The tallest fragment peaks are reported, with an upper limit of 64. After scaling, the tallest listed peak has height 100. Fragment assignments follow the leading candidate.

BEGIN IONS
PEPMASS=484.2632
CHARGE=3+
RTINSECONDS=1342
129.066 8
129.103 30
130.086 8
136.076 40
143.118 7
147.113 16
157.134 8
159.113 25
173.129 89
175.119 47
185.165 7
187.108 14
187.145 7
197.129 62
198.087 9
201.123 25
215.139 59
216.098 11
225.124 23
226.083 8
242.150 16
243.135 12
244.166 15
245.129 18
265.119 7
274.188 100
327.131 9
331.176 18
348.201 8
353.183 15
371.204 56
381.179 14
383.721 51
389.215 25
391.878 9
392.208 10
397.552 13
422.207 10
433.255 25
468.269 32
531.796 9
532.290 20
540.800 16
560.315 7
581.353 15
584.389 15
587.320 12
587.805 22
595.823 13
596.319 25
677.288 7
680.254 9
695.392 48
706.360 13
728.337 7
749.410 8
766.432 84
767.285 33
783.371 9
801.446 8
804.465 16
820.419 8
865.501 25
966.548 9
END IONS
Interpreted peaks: 173.129 int TV-28, 175.119 y1, 198.087 int NT-18, 201.123 int TV, 215.139 a2, 216.098 int NT, 225.124 b2-18, 242.150 int LQ, 243.135 b2, 274.188 y2, 348.201 y5(2+), 353.183 b3-18, 383.721 y6(2+), 433.255 y7(2+), 468.269 y3, 531.796 y9-18(2+), 532.290 y9-17(2+), 540.800 y9(2+), 581.353 y4, 595.823 y10-18(2+), 596.319 y10-17(2+), 695.392 y5, 749.410 y6-17, 766.432 y6, 865.501 y7, 966.548 y8
Shortlist: {"ELQNTVANLH(+57.02)VR": 0.90}
Mods: carbamidomethylation on H10; Chemical formula: C61H103N21O20; Error: -0.7 ppm; Matched intensity: 56%; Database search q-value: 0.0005; From protein: Secretory carrier-associated membrane protein 2 (SCAMP2, O15127); Organism: Homo sapiens; Neutral mass: 1449.768 Da; Stretches of unproven order: E1-L2

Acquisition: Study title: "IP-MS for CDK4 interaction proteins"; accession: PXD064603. Taxonomy: Homo sapiens. Experimental condition: strain: HEK-293T; material: cells; genotype: Flag empty vector; treatment: anti-Flag immunoprecipitation; time: 48 h after transfection; extract: Flag M2-agarose pull-down, SDS-PAGE. The digesting enzyme was trypsin. Fragmentation by HCD; spectra measured on Orbitrap Fusion Lumos.